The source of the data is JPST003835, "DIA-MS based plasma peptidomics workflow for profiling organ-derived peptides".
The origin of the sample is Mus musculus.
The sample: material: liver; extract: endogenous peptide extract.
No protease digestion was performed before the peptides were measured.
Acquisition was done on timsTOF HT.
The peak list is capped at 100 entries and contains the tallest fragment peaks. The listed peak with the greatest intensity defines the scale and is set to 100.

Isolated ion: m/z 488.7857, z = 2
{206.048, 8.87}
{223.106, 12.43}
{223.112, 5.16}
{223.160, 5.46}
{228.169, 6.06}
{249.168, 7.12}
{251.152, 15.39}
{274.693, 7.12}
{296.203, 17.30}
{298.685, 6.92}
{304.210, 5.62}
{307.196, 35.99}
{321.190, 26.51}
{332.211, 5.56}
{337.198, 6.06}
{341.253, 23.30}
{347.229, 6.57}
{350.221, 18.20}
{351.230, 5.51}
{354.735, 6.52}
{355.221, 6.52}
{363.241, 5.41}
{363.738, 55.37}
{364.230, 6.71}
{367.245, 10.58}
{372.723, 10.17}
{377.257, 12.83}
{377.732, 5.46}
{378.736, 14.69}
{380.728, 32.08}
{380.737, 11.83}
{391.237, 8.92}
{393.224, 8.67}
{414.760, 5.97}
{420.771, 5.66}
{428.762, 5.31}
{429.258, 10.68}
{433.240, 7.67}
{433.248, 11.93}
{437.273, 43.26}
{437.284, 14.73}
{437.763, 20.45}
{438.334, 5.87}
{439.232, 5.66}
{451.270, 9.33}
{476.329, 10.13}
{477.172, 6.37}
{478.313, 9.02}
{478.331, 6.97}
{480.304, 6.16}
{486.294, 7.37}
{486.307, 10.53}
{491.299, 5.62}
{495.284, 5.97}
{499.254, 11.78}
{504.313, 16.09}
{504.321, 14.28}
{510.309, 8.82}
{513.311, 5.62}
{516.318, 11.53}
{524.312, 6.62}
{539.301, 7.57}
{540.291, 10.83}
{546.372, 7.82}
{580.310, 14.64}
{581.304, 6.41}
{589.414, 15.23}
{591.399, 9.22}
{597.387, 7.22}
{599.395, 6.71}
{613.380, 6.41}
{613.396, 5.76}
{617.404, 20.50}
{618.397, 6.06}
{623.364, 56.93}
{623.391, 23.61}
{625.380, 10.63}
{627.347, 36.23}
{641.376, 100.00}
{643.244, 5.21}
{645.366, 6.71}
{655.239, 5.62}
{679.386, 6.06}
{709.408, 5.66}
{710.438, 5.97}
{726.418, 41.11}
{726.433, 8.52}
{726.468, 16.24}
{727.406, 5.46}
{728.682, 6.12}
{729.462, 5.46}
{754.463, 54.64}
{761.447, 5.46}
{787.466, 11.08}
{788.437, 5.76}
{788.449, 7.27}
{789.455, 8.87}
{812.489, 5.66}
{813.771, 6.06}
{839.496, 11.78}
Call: HLVKYIFG, confident
Calculated monoisotopic mass: 975.5542 Da
Bonds covered: 7 of 7
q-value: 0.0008
Source protein: NADH dehydrogenase [ubiquinone] 1 alpha subcomplex subunit 9, mitochondrial (Ndufa9, Q9DC69)
Measured neutral mass: 975.557 Da
Peak assignments: 223.106 (y_2); 251.152 (b_2); 321.190 (b_5^2); 332.211 (b_3-18); 341.253 (internal LVK); 350.221 (b_3); 377.732 (b_6^2); 391.237 (internal VKY); 451.270 (b_7^2); 478.313 (b_4); 499.254 (y_4); 504.321 (internal LVKY); 613.380 (a_5); 623.364 (b_5-18); 627.347 (y_5); 641.376 (b_5); 726.418 (y_6); 726.468 (a_6); 754.463 (b_6); 839.496 (y_7)